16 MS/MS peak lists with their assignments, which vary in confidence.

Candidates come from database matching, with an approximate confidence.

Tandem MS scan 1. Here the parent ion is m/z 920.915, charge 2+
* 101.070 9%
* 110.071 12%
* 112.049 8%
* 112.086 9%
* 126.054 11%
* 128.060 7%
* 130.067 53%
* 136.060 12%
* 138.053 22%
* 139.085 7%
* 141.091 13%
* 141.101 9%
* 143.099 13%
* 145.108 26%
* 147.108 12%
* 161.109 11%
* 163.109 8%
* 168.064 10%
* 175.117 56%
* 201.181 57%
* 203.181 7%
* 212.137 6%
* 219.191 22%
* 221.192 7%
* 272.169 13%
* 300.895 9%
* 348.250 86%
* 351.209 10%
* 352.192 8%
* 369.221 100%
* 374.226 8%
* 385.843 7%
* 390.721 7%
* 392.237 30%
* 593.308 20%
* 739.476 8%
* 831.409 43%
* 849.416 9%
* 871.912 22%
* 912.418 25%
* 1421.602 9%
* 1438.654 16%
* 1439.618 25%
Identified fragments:
| m/z | ion |
|---|---|
| 175.117 | y(1) |
| 272.169 | y(2) |
| 369.221 | y(3) |
| 392.237 | b(1) |
| 352.192 | y(3)-NH3 |
| 831.409 | y(8)-H3PO4 |
| 871.912 | precursor-H3PO4++ |
| 912.418 | precursor-NH3++ |
| 110.071 | H immonium |
| 112.086 | R-NH3 immonium |
Peptide: [+304.2054]-SSNFGDHANAS[+79.9663]PPR
Match confidence: 90%
Matched intensity: 37%
Stretches of unproven order: S2-S11

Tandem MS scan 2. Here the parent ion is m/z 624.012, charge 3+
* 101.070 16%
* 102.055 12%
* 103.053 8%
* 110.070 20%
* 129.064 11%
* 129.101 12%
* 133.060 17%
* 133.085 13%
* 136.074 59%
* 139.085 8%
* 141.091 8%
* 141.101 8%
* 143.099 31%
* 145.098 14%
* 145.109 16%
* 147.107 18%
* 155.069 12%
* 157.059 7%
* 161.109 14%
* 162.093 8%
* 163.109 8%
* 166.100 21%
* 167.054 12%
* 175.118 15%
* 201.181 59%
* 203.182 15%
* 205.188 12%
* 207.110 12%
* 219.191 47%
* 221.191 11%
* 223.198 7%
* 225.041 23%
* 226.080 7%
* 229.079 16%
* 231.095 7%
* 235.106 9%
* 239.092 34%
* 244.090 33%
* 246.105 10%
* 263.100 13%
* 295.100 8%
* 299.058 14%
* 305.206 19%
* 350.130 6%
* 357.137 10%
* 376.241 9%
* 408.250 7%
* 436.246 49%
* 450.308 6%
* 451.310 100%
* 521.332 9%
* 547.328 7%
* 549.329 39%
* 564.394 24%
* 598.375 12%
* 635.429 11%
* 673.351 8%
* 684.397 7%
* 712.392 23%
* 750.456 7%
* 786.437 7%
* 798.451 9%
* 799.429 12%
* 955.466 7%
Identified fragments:
| m/z | ion |
|---|---|
| 451.310 | y(1) |
| 564.394 | y(2) |
| 635.429 | y(3) |
| 750.456 | y(4) |
| 436.246 | b(1) |
| 549.329 | b(2) |
| 712.392 | b(3) |
| 799.429 | b(4) |
| 955.466 | b(6)-H2O |
| 408.250 | a(1) |
| 521.332 | a(2) |
| 684.397 | a(3) |
| 350.130 | internal-SFD |
| 136.074 | Y immonium |
| 305.206 | intact tag |
Peptide: [+304.2054]-MLYSSSFDALK[+304.2054]
Match confidence: 99%
Matched intensity: 35%
Stretches of unproven order: S5-F7

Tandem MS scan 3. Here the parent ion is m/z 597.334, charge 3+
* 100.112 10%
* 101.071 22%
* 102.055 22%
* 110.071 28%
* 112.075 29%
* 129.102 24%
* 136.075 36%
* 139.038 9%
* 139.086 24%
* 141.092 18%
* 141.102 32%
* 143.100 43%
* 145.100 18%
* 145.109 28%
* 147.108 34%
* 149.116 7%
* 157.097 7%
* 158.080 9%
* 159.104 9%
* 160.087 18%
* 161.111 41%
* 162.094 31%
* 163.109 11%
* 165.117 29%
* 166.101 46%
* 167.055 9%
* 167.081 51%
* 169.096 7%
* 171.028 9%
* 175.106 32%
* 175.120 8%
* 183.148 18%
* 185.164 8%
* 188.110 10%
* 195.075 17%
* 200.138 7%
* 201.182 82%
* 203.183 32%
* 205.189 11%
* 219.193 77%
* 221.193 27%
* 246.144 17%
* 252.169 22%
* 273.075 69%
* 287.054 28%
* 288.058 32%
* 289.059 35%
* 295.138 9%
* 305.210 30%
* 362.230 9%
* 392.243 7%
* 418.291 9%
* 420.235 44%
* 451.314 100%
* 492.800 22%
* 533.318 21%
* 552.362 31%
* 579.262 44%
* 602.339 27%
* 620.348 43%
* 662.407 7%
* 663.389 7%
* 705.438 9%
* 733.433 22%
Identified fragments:
| m/z | ion |
|---|---|
| 451.314 | y(1) |
| 552.362 | y(2) |
| 420.235 | b(1) |
| 533.318 | b(2) |
| 620.348 | b(3) |
| 733.433 | b(4) |
| 662.407 | y(3)-H2O |
| 663.389 | y(3)-NH3 |
| 602.339 | b(3)-H2O |
| 392.243 | a(1) |
| 705.438 | a(4) |
| 101.071 | Q immonium |
| 305.210 | intact tag |
Peptide: [+304.2054]-DLSLLS[+79.9663]PQTK[+304.2054]
Match confidence: 99%
Matched intensity: 23%
Stretches of unproven order: L5-Q8

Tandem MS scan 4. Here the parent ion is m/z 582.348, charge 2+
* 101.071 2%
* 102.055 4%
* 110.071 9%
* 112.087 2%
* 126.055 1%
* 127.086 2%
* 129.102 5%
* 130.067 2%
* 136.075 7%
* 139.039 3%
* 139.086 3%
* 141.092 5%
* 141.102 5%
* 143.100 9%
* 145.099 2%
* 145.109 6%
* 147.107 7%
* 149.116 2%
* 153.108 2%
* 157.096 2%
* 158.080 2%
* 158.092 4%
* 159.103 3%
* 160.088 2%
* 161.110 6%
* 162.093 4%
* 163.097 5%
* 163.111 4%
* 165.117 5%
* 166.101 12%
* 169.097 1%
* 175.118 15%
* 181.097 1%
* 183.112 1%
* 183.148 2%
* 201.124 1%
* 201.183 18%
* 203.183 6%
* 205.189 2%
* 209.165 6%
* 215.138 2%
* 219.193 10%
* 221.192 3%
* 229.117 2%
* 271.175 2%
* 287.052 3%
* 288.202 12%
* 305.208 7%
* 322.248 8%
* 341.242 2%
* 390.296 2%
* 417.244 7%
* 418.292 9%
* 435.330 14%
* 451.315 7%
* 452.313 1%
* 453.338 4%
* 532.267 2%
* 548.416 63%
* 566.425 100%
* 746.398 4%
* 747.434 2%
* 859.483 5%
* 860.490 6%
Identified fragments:
| m/z | ion |
|---|---|
| 175.118 | y(1) |
| 288.202 | y(2) |
| 417.244 | y(3) |
| 532.267 | y(4) |
| 746.398 | y(6) |
| 418.292 | b(1) |
| 158.092 | y(1)-NH3 |
| 271.175 | y(2)-NH3 |
| 390.296 | a(1) |
| 102.055 | E immonium |
| 112.087 | R-NH3 immonium |
| 305.208 | intact tag |
Peptide: [+304.2054]-ITLDEIR
Match confidence: 70%
Alternative assignments: [+304.2054]-LVETEIR (prob. 20%)
The fragments do not clearly separate these candidates.

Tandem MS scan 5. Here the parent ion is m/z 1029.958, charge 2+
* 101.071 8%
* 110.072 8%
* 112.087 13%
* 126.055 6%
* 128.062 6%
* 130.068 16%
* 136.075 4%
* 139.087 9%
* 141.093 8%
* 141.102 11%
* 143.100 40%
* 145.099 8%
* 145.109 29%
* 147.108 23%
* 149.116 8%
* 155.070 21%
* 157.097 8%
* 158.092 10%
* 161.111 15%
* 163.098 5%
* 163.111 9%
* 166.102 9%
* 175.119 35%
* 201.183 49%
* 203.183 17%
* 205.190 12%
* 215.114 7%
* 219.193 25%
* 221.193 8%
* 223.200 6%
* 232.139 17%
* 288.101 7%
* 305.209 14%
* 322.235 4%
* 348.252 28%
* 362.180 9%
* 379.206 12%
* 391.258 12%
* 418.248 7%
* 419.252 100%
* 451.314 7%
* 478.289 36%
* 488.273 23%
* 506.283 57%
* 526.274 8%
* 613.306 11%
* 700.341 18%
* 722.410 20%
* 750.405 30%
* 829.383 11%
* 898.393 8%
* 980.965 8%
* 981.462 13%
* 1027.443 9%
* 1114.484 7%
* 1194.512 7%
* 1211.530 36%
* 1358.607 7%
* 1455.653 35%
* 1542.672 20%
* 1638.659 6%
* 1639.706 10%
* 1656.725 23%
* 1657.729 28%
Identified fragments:
| m/z | ion |
|---|---|
| 175.119 | y(1) |
| 232.139 | y(2) |
| 379.206 | y(3) |
| 526.274 | y(4) |
| 613.306 | y(5) |
| 700.341 | y(6) |
| 829.383 | y(7) |
| 419.252 | b(1) |
| 506.283 | b(2) |
| 750.405 | b(4) |
| 158.092 | y(1)-NH3 |
| 215.114 | y(2)-NH3 |
| 362.180 | y(3)-NH3 |
| 898.393 | y(8)-H3PO4 |
| 1027.443 | y(9)-H3PO4 |
| 1114.484 | y(10)-H3PO4 |
| 1211.530 | y(11)-H3PO4 |
| 1358.607 | y(12)-H3PO4 |
| 1455.653 | y(13)-H3PO4 |
| 1542.672 | y(14)-H3PO4 |
| 488.273 | b(2)-H2O |
| 391.258 | a(1) |
| 478.289 | a(2) |
| 722.410 | a(4) |
| 980.965 | precursor-H3PO4++ |
| 112.087 | R-NH3 immonium |
| 305.209 | intact tag |
| 981.462 | precursor-H3PO4++ isotope |
Peptide: [+304.2054]-NSPFPSES[+79.9663]ESSFFGR
Match confidence: 90%
Alternative assignments: [+304.2054]-NSPFPS[+79.9663]ESESSFFGR (prob. 5%)
Same sequence; the site is what is uncertain.
Matched intensity: 54%
Stretches of unproven order: P3-F4, P5-S8

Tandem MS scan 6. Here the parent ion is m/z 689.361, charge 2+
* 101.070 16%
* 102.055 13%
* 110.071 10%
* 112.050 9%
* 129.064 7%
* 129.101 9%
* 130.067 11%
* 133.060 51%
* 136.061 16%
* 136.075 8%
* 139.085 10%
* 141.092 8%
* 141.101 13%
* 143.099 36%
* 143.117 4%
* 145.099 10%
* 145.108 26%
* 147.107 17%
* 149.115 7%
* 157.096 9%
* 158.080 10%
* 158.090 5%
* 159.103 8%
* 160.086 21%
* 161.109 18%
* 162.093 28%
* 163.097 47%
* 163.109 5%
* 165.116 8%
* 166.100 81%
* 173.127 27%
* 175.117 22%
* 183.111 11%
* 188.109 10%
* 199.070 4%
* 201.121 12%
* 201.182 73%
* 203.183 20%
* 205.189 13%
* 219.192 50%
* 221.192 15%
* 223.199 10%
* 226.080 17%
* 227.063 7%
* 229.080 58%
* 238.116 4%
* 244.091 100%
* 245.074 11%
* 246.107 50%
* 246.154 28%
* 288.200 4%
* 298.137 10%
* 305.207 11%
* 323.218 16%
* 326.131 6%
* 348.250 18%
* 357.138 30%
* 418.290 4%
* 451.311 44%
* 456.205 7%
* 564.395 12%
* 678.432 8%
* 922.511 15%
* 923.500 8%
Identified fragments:
| m/z | ion |
|---|---|
| 451.311 | y(1) |
| 564.395 | y(2) |
| 678.432 | y(3) |
| 922.511 | y(5) |
| 229.080 | b(2) |
| 357.138 | b(3) |
| 456.205 | b(4) |
| 101.070 | Q immonium |
| 102.055 | E immonium |
| 305.207 | intact tag |
Peptide: [+42.0106]-ADQVDENLK[+304.2054]
Match confidence: 90%
Matched intensity: 17%
Stretches of unproven order: A1-D2, D5-E6

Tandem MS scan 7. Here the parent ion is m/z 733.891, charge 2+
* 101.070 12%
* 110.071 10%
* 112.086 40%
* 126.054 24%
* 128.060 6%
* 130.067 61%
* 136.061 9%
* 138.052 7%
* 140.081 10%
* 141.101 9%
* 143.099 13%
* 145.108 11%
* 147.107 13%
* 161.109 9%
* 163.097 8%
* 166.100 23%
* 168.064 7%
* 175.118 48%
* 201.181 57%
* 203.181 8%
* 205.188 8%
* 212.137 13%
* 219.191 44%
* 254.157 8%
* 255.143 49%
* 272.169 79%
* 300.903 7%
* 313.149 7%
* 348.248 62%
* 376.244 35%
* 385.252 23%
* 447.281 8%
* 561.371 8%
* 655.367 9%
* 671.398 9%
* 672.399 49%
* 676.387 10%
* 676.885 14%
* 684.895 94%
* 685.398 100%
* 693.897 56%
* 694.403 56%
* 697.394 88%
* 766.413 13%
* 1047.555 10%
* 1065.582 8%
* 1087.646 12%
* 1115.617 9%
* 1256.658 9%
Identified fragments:
| m/z | ion |
|---|---|
| 175.118 | y(1) |
| 272.169 | y(2) |
| 385.252 | y(3) |
| 697.394 | y(6) |
| 376.244 | b(1) |
| 447.281 | b(2) |
| 254.157 | y(2)-H2O |
| 255.143 | y(2)-NH3 |
| 766.413 | y(7)-H3PO4 |
| 672.399 | b(4)-H3PO4 |
| 348.248 | a(1) |
| 684.895 | precursor-H3PO4++ |
| 313.149 | internal-PSQ |
| 101.070 | Q immonium |
| 112.086 | R-NH3 immonium |
| 685.398 | precursor-H3PO4++ isotope |
Peptide: [+304.2054]-AARS[+79.9663]PSQIPR
Match confidence: 99%
Matched intensity: 56%
Stretches of unproven order: R3-S4, P5-Q7

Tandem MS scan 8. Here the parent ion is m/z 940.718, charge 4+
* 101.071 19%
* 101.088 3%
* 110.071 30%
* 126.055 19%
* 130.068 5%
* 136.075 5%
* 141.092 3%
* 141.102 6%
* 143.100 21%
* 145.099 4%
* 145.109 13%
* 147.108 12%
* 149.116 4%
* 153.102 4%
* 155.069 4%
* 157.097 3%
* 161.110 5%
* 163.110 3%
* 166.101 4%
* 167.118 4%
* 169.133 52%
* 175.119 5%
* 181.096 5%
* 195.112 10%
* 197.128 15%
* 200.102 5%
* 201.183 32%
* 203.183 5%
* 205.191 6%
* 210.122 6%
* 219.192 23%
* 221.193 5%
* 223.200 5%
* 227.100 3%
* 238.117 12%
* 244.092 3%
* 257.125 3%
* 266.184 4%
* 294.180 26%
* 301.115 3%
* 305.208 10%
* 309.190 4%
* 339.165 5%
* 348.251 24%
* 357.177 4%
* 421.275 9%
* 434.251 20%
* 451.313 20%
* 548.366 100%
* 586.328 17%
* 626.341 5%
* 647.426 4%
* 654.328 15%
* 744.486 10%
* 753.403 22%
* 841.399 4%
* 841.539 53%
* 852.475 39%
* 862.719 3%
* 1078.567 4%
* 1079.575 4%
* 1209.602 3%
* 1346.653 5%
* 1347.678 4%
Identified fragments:
| m/z | ion |
|---|---|
| 451.313 | y(1) |
| 548.366 | y(2) |
| 647.426 | y(3) |
| 744.486 | y(4) |
| 841.539 | y(5) |
| 421.275 | y(5)++ |
| 434.251 | b(1) |
| 654.328 | b(3) |
| 753.403 | b(4) |
| 852.475 | b(5) |
| 1078.567 | b(7) |
| 1209.602 | b(8) |
| 1346.653 | b(9) |
| 626.341 | a(3) |
| 167.118 | internal-PP-CO |
| 169.133 | internal-VP-CO |
| 195.112 | internal-PP |
| 197.128 | internal-VP |
| 200.102 | internal-AQ |
| 227.100 | internal-PE |
| 244.092 | internal-GDA |
| 257.125 | internal-QQ |
| 294.180 | internal-PVP |
| 101.071 | Q immonium |
| 110.071 | H immonium |
| 136.075 | Y immonium |
| 305.208 | intact tag |
| 1079.575 | b(7) isotope |
Peptide: [+304.2054]-EGYVVPEMHPSANAAQQAGGDAGT[+79.9663]PVPPVPK[+304.2054]
Match confidence: 70%
Alternative assignments: [+304.2054]-EGYVVPEMHPS[+79.9663]ANAAQQAGGDAGTPVPPVPK[+304.2054] (prob. 20%)
Same sequence; the site is what is uncertain.

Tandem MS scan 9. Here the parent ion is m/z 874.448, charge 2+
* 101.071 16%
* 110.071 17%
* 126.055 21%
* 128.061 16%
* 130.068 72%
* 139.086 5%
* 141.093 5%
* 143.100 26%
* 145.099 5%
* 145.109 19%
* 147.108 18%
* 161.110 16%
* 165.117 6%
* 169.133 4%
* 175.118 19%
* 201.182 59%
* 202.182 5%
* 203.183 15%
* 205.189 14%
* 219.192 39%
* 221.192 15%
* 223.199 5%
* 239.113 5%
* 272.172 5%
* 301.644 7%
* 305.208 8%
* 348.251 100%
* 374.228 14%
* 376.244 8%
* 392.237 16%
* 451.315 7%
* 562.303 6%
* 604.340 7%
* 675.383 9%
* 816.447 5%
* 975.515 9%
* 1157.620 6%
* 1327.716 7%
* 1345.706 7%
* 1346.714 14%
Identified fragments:
| m/z | ion |
|---|---|
| 175.118 | y(1) |
| 604.340 | y(6) |
| 675.383 | y(7) |
| 975.515 | y(10) |
| 392.237 | b(1) |
| 1157.620 | y(12)-H3PO4 |
| 562.303 | b(3)-H3PO4 |
| 305.208 | intact tag |
Peptide: [+304.2054]-STS[+79.9663]ISNVAGASLTR
Match confidence: 70%
Alternative assignments: [+304.2054]-ST[+79.9663]SISNVAGASLTR (prob. 10%); [+304.2054]-S[+79.9663]TSISNVAGASLTR (prob. 10%)
Same sequence; the site is what is uncertain.

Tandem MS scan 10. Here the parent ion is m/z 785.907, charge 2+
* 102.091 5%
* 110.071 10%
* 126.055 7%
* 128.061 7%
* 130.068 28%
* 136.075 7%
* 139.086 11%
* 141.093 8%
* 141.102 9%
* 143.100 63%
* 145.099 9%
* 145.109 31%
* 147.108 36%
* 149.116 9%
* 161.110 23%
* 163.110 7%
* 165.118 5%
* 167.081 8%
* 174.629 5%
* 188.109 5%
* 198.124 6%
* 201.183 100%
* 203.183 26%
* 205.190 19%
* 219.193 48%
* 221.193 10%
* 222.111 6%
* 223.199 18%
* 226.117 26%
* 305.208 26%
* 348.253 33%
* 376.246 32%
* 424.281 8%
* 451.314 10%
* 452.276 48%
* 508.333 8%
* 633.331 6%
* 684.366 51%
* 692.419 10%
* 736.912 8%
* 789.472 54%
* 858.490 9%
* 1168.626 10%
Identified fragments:
| m/z | ion |
|---|---|
| 451.314 | y(1) |
| 508.333 | y(2) |
| 692.419 | y(4) |
| 789.472 | y(5) |
| 452.276 | b(1) |
| 858.490 | y(6)-H3PO4 |
| 684.366 | b(3)-H3PO4 |
| 424.281 | a(1) |
| 736.912 | precursor-H3PO4++ |
| 136.075 | Y immonium |
| 305.208 | intact tag |
Peptide: [+304.2054]-FYS[+79.9663]PPSGK[+304.2054]
Match confidence: 99%
Matched intensity: 28%
Stretches of unproven order: Y2-S3, P5-S6

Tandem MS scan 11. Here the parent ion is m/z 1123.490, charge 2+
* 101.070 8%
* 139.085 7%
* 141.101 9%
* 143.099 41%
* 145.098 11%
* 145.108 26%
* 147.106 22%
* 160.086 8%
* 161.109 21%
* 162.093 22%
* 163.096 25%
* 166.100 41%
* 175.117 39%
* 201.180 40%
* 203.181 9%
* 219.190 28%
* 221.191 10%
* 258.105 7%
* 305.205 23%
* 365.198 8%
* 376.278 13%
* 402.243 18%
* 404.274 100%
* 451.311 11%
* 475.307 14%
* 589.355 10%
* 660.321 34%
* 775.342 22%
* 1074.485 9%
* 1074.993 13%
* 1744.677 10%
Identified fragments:
| m/z | ion |
|---|---|
| 175.117 | y(1) |
| 402.243 | y(3) |
| 660.321 | y(5) |
| 775.342 | y(6) |
| 404.274 | b(1) |
| 475.307 | b(2) |
| 589.355 | b(3) |
| 1744.677 | y(15)-H3PO4 |
| 376.278 | a(1) |
| 1074.485 | precursor-H3PO4++ |
| 101.070 | Q immonium |
| 1074.993 | precursor-H3PO4++ isotope |
Peptide: [+304.2054]-VANES[+79.9663]DVEQDDEEQVR
Match confidence: 90%
Matched intensity: 44%
Stretches of unproven order: E4-D10, Q14-V15

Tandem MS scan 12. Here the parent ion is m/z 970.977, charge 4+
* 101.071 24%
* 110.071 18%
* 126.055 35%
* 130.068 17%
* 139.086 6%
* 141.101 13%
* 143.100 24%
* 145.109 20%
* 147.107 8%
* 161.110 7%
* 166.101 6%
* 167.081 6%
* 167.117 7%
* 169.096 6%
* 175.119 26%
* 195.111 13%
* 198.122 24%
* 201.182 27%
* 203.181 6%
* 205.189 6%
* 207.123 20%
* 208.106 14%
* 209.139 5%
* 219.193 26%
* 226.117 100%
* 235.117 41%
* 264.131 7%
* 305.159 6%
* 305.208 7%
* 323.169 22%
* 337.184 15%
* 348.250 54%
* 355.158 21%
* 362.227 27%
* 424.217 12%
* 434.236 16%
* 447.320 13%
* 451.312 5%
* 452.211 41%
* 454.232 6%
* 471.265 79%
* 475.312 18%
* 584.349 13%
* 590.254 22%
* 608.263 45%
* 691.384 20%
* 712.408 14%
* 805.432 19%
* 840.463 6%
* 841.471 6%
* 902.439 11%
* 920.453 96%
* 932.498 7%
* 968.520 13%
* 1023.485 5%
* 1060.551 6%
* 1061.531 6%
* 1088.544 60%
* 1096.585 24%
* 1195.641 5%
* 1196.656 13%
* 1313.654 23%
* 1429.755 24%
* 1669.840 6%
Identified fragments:
| m/z | ion |
|---|---|
| 175.119 | y(1) |
| 471.265 | y(4) |
| 584.349 | y(5) |
| 712.408 | y(6) |
| 840.463 | y(7) |
| 968.520 | y(8) |
| 1096.585 | y(9) |
| 1195.641 | y(10) |
| 1429.755 | y(12) |
| 362.227 | b(1) |
| 475.312 | b(2) |
| 691.384 | b(4) |
| 805.432 | b(5) |
| 920.453 | b(6) |
| 1088.544 | b(8) |
| 1313.654 | b(10) |
| 454.232 | y(4)-NH3 |
| 902.439 | b(6)-H2O |
| 447.320 | a(2) |
| 1060.551 | a(8) |
| 323.169 | internal-PQP |
| 337.184 | internal-PPAA |
| 355.158 | internal-PQE |
| 434.236 | internal-PPPAA |
| 452.211 | internal-PPQE |
| 101.071 | Q immonium |
| 110.071 | H immonium |
| 305.208 | intact tag |
| 841.471 | y(7) isotope |
Peptide: [+304.2054]-GLTDNDPAPQPPQESS[+79.9663]PPPAAPHVQQQQIPAQR
Match confidence: 80%
Alternative assignments: [+304.2054]-GLTDNDPAPQPPQES[+79.9663]SPPPAAPHVQQQQIPAQR (prob. 20%)
Same sequence; the site is what is uncertain.

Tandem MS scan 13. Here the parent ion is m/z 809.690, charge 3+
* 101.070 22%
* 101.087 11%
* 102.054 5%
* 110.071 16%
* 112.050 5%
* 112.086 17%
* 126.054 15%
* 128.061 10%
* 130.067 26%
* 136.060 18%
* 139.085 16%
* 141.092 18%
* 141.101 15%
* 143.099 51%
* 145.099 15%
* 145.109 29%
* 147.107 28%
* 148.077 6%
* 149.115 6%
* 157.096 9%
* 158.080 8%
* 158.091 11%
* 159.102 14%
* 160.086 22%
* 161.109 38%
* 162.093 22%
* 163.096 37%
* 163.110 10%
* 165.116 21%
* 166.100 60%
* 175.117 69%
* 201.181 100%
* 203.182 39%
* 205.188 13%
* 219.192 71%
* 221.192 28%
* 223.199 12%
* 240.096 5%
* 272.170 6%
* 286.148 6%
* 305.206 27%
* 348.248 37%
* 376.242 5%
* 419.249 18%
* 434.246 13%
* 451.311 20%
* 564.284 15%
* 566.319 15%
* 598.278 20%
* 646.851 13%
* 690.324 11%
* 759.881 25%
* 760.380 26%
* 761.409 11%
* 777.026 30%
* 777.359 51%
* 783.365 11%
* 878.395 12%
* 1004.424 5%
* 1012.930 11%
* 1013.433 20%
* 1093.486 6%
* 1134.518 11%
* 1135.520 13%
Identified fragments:
| m/z | ion |
|---|---|
| 175.117 | y(1) |
| 564.284 | y(5) |
| 419.249 | b(1) |
| 566.319 | b(2) |
| 598.278 | b(7)++ |
| 158.091 | y(1)-NH3 |
| 286.148 | y(2)-NH3 |
| 690.324 | y(7)-H3PO4 |
| 878.395 | y(9)-H3PO4 |
| 1134.518 | y(11)-H3PO4 |
| 777.026 | precursor-H3PO4+++ |
| 101.070 | Q immonium |
| 102.054 | E immonium |
| 112.086 | R-NH3 immonium |
| 777.359 | precursor-H3PO4+++ isotope |
| 1135.520 | y(11)-H3PO4 isotope |
Peptide: [+304.2054]-NFNDREDQQSTGS[+79.9663]GGFQR
Match confidence: 75%
Alternative assignments: [+304.2054]-NFNDREDQQST[+79.9663]GSGGFQR (prob. 10%); [+304.2054]-NFNDREDQQS[+79.9663]TGSGGFQR (prob. 5%)
Same sequence; the site is what is uncertain.

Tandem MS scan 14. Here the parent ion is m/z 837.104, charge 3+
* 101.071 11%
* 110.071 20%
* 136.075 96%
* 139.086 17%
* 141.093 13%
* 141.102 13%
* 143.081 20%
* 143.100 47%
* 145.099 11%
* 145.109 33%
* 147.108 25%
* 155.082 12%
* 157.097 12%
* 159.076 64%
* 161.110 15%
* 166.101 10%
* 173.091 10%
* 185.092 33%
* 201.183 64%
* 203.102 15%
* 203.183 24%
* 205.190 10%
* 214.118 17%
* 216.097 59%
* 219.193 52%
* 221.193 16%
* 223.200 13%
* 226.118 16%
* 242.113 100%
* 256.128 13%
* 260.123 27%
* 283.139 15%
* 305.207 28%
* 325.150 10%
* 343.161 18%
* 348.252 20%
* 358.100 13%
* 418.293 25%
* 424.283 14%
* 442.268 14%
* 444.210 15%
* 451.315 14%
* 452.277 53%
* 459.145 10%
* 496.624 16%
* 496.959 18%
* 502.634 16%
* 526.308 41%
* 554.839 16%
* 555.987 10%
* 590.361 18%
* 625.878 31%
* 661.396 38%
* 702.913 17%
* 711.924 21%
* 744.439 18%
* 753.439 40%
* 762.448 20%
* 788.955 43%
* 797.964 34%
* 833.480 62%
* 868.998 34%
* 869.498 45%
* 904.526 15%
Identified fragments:
| m/z | ion |
|---|---|
| 358.100 | y(3) |
| 459.145 | y(4) |
| 418.293 | b(1) |
| 554.839 | b(4)++ |
| 590.361 | b(5)++ |
| 625.878 | b(6)++ |
| 661.396 | b(7)++ |
| 711.924 | b(8)++ |
| 762.448 | b(9)++ |
| 797.964 | b(10)++ |
| 833.480 | b(11)++ |
| 868.998 | b(12)++ |
| 904.526 | b(13)++ |
| 159.076 | y(2)-H3PO4 |
| 260.123 | y(3)-H3PO4 |
| 702.913 | b(8)-H2O++ |
| 753.439 | b(9)-H2O++ |
| 788.955 | b(10)-H2O++ |
| 214.118 | internal-AAA |
| 343.161 | internal-EAAA |
| 869.498 | b(12)++ isotope |
Peptide: [+304.2054]-LK[+304.2054]EEAAATTAAAAAATTTS[+79.9663]A
Match confidence: 75%
Alternative assignments: [+304.2054]-LK[+304.2054]EEAAATTAAAAAATTT[+79.9663]SA (prob. 15%)
Same sequence; the site is what is uncertain.

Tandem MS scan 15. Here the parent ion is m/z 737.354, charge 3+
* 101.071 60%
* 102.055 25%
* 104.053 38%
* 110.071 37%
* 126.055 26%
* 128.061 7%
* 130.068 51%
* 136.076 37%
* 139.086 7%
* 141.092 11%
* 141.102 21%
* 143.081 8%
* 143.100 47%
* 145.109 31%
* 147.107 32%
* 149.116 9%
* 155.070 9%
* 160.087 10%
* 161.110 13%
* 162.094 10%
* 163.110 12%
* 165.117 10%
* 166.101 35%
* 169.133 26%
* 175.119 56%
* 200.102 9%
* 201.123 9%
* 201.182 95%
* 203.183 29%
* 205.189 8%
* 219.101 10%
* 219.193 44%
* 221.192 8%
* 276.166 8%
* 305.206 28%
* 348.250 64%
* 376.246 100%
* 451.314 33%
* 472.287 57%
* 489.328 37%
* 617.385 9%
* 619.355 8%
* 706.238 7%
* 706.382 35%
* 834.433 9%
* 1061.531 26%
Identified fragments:
| m/z | ion |
|---|---|
| 175.119 | y(1) |
| 276.166 | y(2) |
| 472.287 | y(4) |
| 619.355 | y(5) |
| 706.382 | y(6) |
| 834.433 | y(7) |
| 376.246 | b(1) |
| 489.328 | b(2) |
| 617.385 | b(3) |
| 1061.531 | y(10)-H2O |
| 348.250 | a(1) |
| 101.071 | Q immonium |
| 102.055 | E immonium |
| 104.053 | M immonium |
Peptide: [+304.2054]-AIQES[+79.9663]SMGSTQSFPVTR
Match confidence: 45%
Alternative assignments: [+304.2054]-AIQESSMGS[+79.9663]TQSFPVTR (prob. 20%); [+304.2054]-AIQESS[+79.9663]MGSTQSFPVTR (prob. 20%); [+304.2054]-AIQESSMGST[+79.9663]QSFPVTR (prob. 15%)
Same sequence; the site is what is uncertain.

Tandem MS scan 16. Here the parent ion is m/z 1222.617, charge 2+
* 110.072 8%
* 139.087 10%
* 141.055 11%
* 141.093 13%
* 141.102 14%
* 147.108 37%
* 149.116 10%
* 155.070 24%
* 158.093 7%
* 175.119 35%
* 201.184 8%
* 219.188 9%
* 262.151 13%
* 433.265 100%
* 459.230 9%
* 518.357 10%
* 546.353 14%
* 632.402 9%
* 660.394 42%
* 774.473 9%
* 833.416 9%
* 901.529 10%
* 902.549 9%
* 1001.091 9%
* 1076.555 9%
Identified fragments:
| m/z | ion |
|---|---|
| 175.119 | y(1) |
| 262.151 | y(2) |
| 433.265 | b(1) |
| 546.353 | b(2) |
| 660.394 | b(3) |
| 901.529 | b(5) |
| 158.093 | y(1)-NH3 |
| 459.230 | y(4)-H3PO4 |
| 833.416 | y(8)-H3PO4 |
| 518.357 | a(2) |
| 632.402 | a(3) |
Peptide: [+304.2054]-QLNLQQLEELSSSLS[+79.9663]QSR
Match confidence: 50%
Alternative assignments: [+304.2054]-QLNLQQLEELSSSLSQS[+79.9663]R (prob. 10%); [+304.2054]-QLNLQQLEELSSS[+79.9663]LSQSR (prob. 10%); [+304.2054]-QLNLQQLEELSS[+79.9663]SLSQSR (prob. 10%)
Same sequence; the site is what is uncertain.

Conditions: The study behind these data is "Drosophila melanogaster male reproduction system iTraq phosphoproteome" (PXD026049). Sample: Drosophila melanogaster. Conditions of this sample: material: male reproductive system (testis, accessory gland, ejaculatory duct, ejaculatory bulb); extract: TiO2 phosphopeptide enrichment; mixed conditions: Wolbachia wMel-infected and uninfected males, 3 replicates each. The digest was prepared with trypsin. Setup: Q Exactive HF, HCD.